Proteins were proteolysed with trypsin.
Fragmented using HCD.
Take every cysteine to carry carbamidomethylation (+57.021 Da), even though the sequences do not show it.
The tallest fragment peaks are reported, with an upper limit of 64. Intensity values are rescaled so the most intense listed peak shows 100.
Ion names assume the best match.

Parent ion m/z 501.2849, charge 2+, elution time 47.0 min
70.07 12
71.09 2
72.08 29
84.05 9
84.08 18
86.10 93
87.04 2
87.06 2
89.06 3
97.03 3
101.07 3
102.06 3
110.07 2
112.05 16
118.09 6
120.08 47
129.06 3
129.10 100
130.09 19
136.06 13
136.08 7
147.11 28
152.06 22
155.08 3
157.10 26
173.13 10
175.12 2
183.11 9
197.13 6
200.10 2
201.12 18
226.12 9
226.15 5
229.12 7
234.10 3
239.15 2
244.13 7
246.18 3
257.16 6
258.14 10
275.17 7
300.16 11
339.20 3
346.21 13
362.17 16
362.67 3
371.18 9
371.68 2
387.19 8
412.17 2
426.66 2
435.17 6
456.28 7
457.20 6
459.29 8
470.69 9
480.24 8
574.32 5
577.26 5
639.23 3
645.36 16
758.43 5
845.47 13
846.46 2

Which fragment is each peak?
y1+ +K = 147.11; y2+ +Q = 275.17; y3+ +A = 346.21; y4+ +I = 459.29; y5+ +D = 574.32; y6+ +A = 645.36; y7+ +L = 758.43; y8+ +S = 845.47; b1+ +(carb)-I = 157.10; b2+ +S = 244.13; y1-NH3+ = 130.09; y2-H2O+ = 257.16; y2-NH3+ = 258.14; b2-H2O+ = 226.12; b3-H2O+ = 339.20; a1+ = 129.10; int SL-CO = 173.13; int SL-H2O = 183.11; int AQ = 200.10; int SL = 201.12; int DI = 229.12; int LAD = 300.16; int SLAD = 387.19; immonium Q-NH3 = 84.05; immonium K-NH3 = 84.08; immonium L/I = 86.10; immonium Q = 101.07

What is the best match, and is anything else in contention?
(carb)-ISLADIAQK, probability 99%

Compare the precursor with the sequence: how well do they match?
Against the calculated m/z of 501.2849, the error is -0.1 ppm.

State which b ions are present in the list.
b1 and b2.

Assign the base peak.
At m/z 129.10: a1+, corresponding to the first residue (I), charge 1+, minus CO.